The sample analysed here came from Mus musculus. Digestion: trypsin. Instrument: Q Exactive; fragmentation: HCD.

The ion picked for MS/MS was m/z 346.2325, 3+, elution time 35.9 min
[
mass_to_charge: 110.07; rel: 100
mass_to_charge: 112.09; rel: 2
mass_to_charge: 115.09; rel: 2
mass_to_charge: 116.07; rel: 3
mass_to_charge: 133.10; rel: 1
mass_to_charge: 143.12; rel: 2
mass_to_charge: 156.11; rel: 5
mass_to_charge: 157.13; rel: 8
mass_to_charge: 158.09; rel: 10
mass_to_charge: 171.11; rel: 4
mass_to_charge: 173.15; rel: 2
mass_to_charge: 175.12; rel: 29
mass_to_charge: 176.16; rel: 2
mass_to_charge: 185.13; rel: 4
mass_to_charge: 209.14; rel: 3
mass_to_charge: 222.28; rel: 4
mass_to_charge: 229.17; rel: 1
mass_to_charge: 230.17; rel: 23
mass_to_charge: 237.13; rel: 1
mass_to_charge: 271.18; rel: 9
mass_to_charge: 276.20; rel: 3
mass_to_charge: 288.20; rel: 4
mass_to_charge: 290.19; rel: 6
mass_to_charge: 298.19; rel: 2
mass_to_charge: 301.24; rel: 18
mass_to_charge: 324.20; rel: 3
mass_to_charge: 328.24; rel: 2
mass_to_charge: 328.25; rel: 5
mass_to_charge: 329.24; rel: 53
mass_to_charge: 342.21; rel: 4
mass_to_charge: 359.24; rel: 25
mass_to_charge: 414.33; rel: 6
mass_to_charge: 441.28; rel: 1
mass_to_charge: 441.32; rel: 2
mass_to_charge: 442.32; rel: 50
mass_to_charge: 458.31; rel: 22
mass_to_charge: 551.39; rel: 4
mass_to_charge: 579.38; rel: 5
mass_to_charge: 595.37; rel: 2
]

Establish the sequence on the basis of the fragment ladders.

The precursor at m/z 346.2325, charge 3+, has a neutral mass of 1035.676 Da.

From the C-terminus, the y series, with water plus one proton (19.018) as its origin:
y1 175.12: +156.10 = R
y2 288.20: +113.08 = L/I
y3 359.24: +71.04 = A
y4 458.31: +99.07 = V
y5 595.37: +137.06 = H
Difference between MH+ and the last y ion: 441.31 = a mass that would fit L/I + V, after taking off the terminal +229.16

For the b series, read from the N-terminus and start from a proton (1.007):
b1 329.24: +328.23 = V with the terminal +229.16
b2 442.32: +113.08 = L/I
b3 579.38: +137.06 = H

The match is the peptide [+229.1629]-VLHVALR. Its calculated mass is 1035.676 Da. The steps do not tell L from I, so the letters chosen there are not shown by the ladders.

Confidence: 0.99
Marked peaks:
110.07,Imm-H
112.09,Imm-R-NH3
143.12,internal-VA-CO
157.13,internal-AL-CO
158.09,y1-NH3+
171.11,internal-VA
175.12,y1+
185.13,internal-AL
209.14,internal-HV-CO
230.17,intact tag
237.13,internal-HV
271.18,y2-NH3+
288.20,y2+
290.19,b3++
298.19,y5++
301.24,a1+
329.24,b1+
342.21,y3-NH3+
359.24,y3+
414.33,a2+
441.28,y4-NH3+
442.32,b2+
458.31,y4+
551.39,a3+
579.38,b3+
595.37,y5+